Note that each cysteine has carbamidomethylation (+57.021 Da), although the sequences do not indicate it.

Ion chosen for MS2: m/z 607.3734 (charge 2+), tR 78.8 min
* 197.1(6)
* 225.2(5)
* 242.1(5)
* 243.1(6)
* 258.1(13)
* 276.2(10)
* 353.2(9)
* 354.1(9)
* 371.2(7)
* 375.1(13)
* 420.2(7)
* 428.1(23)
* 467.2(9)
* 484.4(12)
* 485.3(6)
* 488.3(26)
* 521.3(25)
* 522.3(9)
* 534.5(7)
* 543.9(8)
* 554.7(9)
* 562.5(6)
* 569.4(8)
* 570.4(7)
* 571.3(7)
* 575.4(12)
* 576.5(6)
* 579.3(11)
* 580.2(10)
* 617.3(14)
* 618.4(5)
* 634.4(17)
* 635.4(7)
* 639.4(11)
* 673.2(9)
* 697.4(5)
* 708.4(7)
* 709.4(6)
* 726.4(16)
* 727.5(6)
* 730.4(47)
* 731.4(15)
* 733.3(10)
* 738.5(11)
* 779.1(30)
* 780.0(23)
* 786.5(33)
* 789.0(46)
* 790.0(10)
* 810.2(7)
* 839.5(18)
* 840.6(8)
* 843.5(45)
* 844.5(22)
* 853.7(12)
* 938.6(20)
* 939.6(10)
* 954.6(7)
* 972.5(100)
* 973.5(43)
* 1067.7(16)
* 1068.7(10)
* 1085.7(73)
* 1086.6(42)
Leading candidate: KLEILEIVEK - high
Explained intensity: 61%
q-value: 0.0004
Precursor neutral mass: 1212.732 Da
Order taken from the database: none
What each peak is:
mz,ion
225.2,b2-NH3+
242.1,b2+
258.1,y2-H2O+
276.2,y2+
353.2,b3-H2O+
371.2,b3+
375.1,y3+
467.2,b4-NH3+
484.4,b4+
488.3,y4+
569.4,a5+
579.3,b5-H2O+
617.3,y5+
618.4,y5+ M+1
708.4,b6-H2O+
726.4,b6+
727.5,b6+ M+1
730.4,y6+
731.4,y6+ M+1
839.5,b7+
840.6,b7+ M+1
843.5,y7+
844.5,y7+ M+1
938.6,b8+
939.6,b8+ M+1
954.6,y8-H2O+
972.5,y8+
973.5,y8+ M+1
1067.7,b9+
1085.7,y9+
1086.6,y9+ M+1

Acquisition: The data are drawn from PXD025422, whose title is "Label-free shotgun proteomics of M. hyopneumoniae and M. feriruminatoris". Species in the dataset: Mesomycoplasma hyopneumoniae 232 and Mycoplasma feriruminatoris. Sample conditions: strain: 232; material: cells; medium: Hayflick medium without glucose with 0.5% sodium pyruvate; time: 48 h growth. Proteolytic enzyme: trypsin. Fragment spectra were generated by CID and measured on LTQ Orbitrap Velos. Fragment tolerance: 0.5 m/z.